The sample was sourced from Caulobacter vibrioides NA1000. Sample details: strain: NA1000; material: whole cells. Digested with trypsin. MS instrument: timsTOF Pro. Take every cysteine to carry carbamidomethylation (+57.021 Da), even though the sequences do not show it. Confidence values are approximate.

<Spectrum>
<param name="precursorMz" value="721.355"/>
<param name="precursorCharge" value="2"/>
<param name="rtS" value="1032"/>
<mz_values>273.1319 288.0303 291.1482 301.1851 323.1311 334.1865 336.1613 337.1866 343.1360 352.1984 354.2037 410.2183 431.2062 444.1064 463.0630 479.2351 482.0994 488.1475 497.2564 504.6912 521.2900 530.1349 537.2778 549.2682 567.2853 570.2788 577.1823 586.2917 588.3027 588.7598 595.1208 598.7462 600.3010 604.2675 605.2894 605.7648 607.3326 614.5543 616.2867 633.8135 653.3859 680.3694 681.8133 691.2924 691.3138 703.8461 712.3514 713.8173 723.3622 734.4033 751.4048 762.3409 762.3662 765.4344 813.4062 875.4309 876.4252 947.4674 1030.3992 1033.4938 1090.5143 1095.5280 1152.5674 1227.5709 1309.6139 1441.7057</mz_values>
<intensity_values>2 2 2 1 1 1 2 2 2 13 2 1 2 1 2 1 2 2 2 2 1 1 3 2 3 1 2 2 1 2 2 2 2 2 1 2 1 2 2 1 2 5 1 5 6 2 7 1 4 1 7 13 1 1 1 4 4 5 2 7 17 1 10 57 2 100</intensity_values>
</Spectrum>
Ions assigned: y_5 at 604.2675 | y_6 +S at 691.2924 | y_7 +A at 762.3409 | y_8 +I at 875.4309 | y_10 +SA at 1033.4938 | y_11 +G at 1090.5143 | y_12 +H at 1227.5709 | b_3 +TLH at 352.1984 | b_6 +GSA at 567.2853 | b_7 +I at 680.3694 | b_8 +A at 751.4048 | b_12 at 1152.5674 | y_12-18^2 at 605.2894 | y_12-17^2 at 605.7648 | b_3-18 at 334.1865 | b_6-18 at 549.2682 | precursor-18^2 at 712.3514 | precursor at 1441.7057
Assignment: TLHGSAIASANEDR
Confidence in the match: confident, 99%
Modified residues: none; Calculated monoisotopic mass: 1440.6957 Da; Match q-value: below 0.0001; Source protein: Cell division protein FtsA (ftsA, A0A0H3C9K0); Position in protein: 277-290